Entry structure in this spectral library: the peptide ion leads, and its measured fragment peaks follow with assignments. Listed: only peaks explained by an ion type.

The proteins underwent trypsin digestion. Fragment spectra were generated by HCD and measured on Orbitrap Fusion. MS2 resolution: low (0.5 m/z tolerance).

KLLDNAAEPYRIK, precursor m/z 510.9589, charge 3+
```
129.1(54.9) y(1)-18
136.1(45.0) immonium Y
147.1(17.5) y(1)
328.3(8.4) b(6)(2+)
338.8(54.2) y(5)(2+)
394.3(16.4) y(6)-18(2+)
470.2(11.4) b(4)
505.3(23.7) precursor-18(3+)
567.3(15.4) b(5)-17
579.4(23.4) y(4)
584.3(20.1) b(5)
655.3(33.7) b(6)
676.4(100.0) y(5)
677.4(47.6) y(5)+i
701.9(13.6) y(12)(2+)
709.4(12.8) b(7)-17
726.4(20.9) b(7)
727.4(12.6) b(7)+i
805.4(24.9) y(6)
806.4(11.4) y(6)+i
855.4(6.6) b(8)
876.4(11.8) y(7)
877.3(5.3) y(7)+i
947.5(2.1) y(8)
1176.7(2.5) y(10)
```
How sure: 99%

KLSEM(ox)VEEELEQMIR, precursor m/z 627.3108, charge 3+
```
175.1(91.7) y(1)
288.2(36.6) y(2)
303.1(23.9) b(5)(2+)
419.2(32.5) y(3)
547.3(76.0) y(4)
548.2(22.9) y(4)+i
589.3(29.8) y(9)(2+)
676.2(100.0) y(5)
704.4(38.1) b(6)
789.5(49.9) y(6)
790.7(29.0) y(6)+i
833.4(36.9) b(7)
918.5(22.0) y(7)
962.3(38.0) b(8)
1047.5(36.2) y(8)
1091.5(41.2) b(9)
1092.6(26.4) b(9)+i
```
How sure: 99%

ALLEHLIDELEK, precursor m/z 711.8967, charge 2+
```
129.1(63.9) y(1)-18
147.1(83.6) y(1)
157.1(76.1) a(2)
185.1(98.8) b(2)
276.2(42.7) y(2)
298.2(39.0) b(3)
389.2(31.0) y(3)
399.3(10.3) a(4)
427.3(11.7) b(4)
498.9(95.2) y(8)(2+)
501.2(15.9) y(4)-17
518.3(50.7) y(4)
536.3(29.4) a(5)
563.4(36.6) y(9)(2+)
564.3(49.7) b(5)
619.9(83.5) y(10)(2+)
633.3(39.4) y(5)
676.5(29.2) y(11)(2+)
677.3(53.0) b(6)
678.3(17.4) b(6)+i
746.4(69.2) y(6)
747.4(34.5) y(6)+i
790.4(34.2) b(7)
859.4(83.2) y(7)
860.4(29.6) y(7)+i
905.5(41.8) b(8)
906.4(23.0) b(8)+i
979.4(12.9) y(8)-17
996.5(100.0) y(8)
997.5(47.3) y(8)+i
1034.5(58.8) b(9)
1035.4(37.1) b(9)+i
1107.6(12.0) y(9)-18
1125.5(59.5) y(9)
1126.5(33.8) y(9)+i
1147.6(29.3) b(10)
1148.6(19.9) b(10)+i
1238.6(36.4) y(10)
1239.6(25.4) y(10)+i
1276.6(26.4) b(11)
1277.6(20.3) b(11)+i
```
How sure: 99%

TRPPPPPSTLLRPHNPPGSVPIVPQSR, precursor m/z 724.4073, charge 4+
```
175.1(7.7) y(1)
258.1(9.3) b(2)
275.3(16.0) b(5)(2+)
355.2(7.9) b(3)
398.8(46.2) y(7)(2+)
470.2(9.1) y(4)-17
487.2(44.7) y(4)
488.3(8.8) y(4)+i
554.7(24.6) b(15)(3+)
586.3(22.2) y(5)
617.4(37.0) y(12)(2+)
657.8(62.2) b(12)(2+)
796.4(100.0) y(7)
797.4(38.7) y(7)+i
831.6(97.9) b(15)(2+)
880.0(28.1) b(16)(2+) or y(25)(3+)
982.9(10.1) y(18)(2+)
991.5(11.9) b(19)-18(2+)
1000.4(8.3) b(19)(2+)
1050.2(57.8) b(20)(2+)
1124.9(6.1) y(21)(2+)
1136.5(8.3) y(11)
```
How sure: 99%

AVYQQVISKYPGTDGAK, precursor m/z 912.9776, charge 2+
```
129.1(38.5) y(1)-18
136.0(55.1) immonium Y
147.0(15.9) y(1)
171.1(15.4) b(2)
257.0(14.4) y(3)-18
275.2(42.7) y(3)
334.2(13.7) b(3)
390.2(11.1) y(4)
462.3(17.9) b(4)
573.3(10.5) b(5)-17
590.3(29.7) b(5)
591.2(12.0) b(5)+i
645.2(100.0) y(7)
646.3(42.5) y(7)+i
682.4(16.5) y(13)(2+)
689.4(25.3) b(6)
746.4(10.0) y(14)(2+)
808.3(58.3) y(8)
809.4(30.3) y(8)+i
936.5(22.7) y(9)
1017.5(12.4) b(9)
1023.4(59.7) y(10)
1024.5(26.3) y(10)+i
1136.5(61.8) y(11)
1137.5(39.4) y(11)+i
1162.6(10.5) b(10)-18
1180.6(17.4) b(10)
1235.6(34.2) y(12)
1236.6(25.5) y(12)+i
1363.7(15.2) y(13)
```
How sure: 99%